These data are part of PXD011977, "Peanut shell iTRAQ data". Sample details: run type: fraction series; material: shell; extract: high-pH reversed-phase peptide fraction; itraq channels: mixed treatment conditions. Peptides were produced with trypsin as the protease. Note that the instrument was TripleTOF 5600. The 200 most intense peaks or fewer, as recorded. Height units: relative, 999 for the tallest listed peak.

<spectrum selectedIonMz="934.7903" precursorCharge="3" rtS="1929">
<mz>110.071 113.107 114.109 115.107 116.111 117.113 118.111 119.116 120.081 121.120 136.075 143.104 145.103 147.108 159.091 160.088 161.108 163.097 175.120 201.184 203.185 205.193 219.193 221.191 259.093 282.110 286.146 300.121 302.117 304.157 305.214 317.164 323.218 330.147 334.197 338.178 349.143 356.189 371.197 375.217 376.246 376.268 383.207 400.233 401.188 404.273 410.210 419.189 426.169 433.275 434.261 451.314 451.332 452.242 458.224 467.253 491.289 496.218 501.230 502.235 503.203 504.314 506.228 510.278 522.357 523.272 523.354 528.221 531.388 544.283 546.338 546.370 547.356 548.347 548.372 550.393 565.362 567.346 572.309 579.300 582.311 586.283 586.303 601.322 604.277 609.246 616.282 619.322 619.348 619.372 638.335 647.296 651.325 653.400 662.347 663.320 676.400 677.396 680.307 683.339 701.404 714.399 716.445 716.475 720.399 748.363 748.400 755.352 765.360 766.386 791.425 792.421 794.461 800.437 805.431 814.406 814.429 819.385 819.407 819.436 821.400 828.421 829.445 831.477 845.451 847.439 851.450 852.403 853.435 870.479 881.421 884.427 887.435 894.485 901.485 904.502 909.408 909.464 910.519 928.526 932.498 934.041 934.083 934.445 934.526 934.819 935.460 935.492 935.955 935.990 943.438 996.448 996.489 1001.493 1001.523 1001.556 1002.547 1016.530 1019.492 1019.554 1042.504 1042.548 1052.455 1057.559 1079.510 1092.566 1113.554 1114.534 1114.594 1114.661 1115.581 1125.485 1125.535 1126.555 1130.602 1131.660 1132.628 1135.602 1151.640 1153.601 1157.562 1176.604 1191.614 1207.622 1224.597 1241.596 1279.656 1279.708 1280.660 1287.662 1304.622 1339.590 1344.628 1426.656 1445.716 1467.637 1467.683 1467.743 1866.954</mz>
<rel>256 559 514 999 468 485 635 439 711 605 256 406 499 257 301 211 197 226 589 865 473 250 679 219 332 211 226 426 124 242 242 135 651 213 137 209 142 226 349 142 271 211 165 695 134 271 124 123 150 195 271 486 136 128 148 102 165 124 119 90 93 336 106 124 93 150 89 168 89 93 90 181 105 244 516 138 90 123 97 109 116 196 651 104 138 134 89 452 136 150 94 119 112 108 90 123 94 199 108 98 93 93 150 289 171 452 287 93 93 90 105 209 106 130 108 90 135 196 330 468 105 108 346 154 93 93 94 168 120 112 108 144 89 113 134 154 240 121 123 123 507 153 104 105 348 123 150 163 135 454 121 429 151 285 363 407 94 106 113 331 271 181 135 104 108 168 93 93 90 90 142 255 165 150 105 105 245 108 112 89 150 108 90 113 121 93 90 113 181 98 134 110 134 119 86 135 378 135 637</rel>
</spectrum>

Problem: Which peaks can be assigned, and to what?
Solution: 115.107 [reporter], 118.111 [reporter], 121.120 [reporter], 175.120 [y1], 113.107 [reporter], 114.109 [reporter], 932.498 [b6], 117.113 [reporter], 116.111 [reporter], 748.363 [b4], 119.116 [reporter], 996.448 [y9], 1001.523 [b7-18], 504.314 [b2], 819.407 [b5], 376.246 [b1], 136.075 [imm(Y)], 1125.485 [y10], 1132.628 [b8], 305.214 [tag ion], 909.408 [y8], 338.178 [y2], 852.403 [y7], 904.502 [a6], 523.272 [y4], 1115.581 [b8-17], 604.277 [y11-17^2], 1019.492 [y19-17^2], 651.325 [y5], 1339.590 [y12], 506.228 [y4-17], 601.322 [b3-18], 765.360 [y6], 1114.594 [b8-18]

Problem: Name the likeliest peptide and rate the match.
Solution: [+304.2054]-AQDEALSLFPSDVESGSNQANYR (prob. 99%)

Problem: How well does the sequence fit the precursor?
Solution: The m/z calculates to 934.7876, so the error is +2.8 ppm.

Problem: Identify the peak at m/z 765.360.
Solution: That peak, m/z 765.360, is y6: the last 6 residues (NQANYR), charge 1+.

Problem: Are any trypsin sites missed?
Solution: The peptide contains none.

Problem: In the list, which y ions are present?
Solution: y1, y2, y4, y5, y6, y7, y8, y9, y10 and y12.